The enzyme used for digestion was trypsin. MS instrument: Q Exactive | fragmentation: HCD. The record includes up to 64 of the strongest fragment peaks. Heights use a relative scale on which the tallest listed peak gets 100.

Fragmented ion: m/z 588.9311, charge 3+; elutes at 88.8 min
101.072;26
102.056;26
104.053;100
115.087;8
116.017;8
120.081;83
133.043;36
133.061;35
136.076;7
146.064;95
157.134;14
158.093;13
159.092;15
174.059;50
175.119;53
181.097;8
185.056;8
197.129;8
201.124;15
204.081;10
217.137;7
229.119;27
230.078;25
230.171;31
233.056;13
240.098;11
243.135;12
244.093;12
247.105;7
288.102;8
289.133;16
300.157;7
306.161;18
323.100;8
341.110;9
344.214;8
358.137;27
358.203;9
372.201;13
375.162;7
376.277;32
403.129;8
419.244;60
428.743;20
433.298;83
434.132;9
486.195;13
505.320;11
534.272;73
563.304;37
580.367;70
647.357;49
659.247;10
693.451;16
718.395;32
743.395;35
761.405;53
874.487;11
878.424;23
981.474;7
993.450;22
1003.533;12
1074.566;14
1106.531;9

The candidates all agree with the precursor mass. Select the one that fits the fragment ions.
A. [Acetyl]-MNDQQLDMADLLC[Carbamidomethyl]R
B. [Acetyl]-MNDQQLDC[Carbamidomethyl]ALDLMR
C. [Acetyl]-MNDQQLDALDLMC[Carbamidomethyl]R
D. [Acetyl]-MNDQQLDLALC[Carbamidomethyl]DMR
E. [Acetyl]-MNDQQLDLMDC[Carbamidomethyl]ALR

Answer: B
Matched b and y ion counts: 8 for A, 13 for B, 8 for C, 9 for D and 8 for E.

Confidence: secure, 99%
Explained peaks: M immonium 104.05, a1 146.06, y4 534.27, y3 419.24, y1 175.12, b1 174.06, y5 647.36, C(cam) immonium 133.04, y6 718.40, int NDQ 358.14, Q immonium 101.07, y7 878.42, y8 993.45, y2 306.16, y2-NH3 289.13, int NDQQ 486.20, y1-NH3 158.09, b5 659.25, y9 1106.53, b3 403.13, b2 288.10, int ALD 300.16
Likely co-fragmented peptide: [TMT6plex]-GFEPTIEALFGK[TMT6plex] (3+), giving y1 376.28, y2 433.30, b3 563.30, y3 580.37, y4 693.45, b5 761.41, b6 874.49, b7 1003.53, b8 1074.57